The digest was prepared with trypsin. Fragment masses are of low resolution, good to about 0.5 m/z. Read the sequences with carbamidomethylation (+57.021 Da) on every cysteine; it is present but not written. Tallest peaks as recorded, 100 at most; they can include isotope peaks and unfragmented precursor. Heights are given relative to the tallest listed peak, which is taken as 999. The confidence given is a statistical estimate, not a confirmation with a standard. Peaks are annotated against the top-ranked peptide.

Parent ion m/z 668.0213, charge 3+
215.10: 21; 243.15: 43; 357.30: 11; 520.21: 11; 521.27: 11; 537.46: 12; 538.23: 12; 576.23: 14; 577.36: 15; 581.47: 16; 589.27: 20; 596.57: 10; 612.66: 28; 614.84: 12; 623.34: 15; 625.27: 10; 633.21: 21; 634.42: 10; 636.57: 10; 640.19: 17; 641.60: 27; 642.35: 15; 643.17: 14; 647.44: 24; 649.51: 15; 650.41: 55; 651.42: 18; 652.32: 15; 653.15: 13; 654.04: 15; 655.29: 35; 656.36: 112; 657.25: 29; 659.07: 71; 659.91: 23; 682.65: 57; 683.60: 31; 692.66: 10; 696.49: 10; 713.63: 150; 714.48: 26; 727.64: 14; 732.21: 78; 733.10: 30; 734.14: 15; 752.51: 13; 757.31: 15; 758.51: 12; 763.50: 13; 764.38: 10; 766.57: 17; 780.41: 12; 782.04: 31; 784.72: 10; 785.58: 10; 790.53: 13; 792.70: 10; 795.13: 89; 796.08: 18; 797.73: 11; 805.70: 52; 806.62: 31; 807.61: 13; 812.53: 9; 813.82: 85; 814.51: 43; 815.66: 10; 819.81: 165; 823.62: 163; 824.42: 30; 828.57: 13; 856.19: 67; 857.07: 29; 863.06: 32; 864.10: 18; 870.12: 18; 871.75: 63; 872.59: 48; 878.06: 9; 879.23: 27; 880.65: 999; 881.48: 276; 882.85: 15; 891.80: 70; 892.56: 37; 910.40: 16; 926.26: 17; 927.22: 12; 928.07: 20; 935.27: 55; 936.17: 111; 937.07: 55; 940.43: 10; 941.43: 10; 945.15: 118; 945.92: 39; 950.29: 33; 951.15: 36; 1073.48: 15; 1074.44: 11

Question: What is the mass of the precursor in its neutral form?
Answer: Result 2001.042 Da; calc: (m/z − 1.00728) × 3.

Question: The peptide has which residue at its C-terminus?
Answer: Lysine [K].

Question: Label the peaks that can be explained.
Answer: 215.10: a2, 243.15: b2, 713.63: y12 2+, 795.13: y13 2+, 823.62: y14 2+, 880.65: y15 2+, 936.17: y16-H2O 2+, 945.15: y16 2+

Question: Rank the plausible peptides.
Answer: IENGYTTPLLDKYIFSK
Match confidence: 0.99

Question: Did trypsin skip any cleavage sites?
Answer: n = 1; after K12.

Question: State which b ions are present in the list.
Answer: b2.

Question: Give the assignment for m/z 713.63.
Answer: m/z 713.63 represents y12 2+, namely the last 12 residues (TTPLLDKYIFSK), charge 2+.

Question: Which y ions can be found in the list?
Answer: y12, y13, y14, y15 and y16.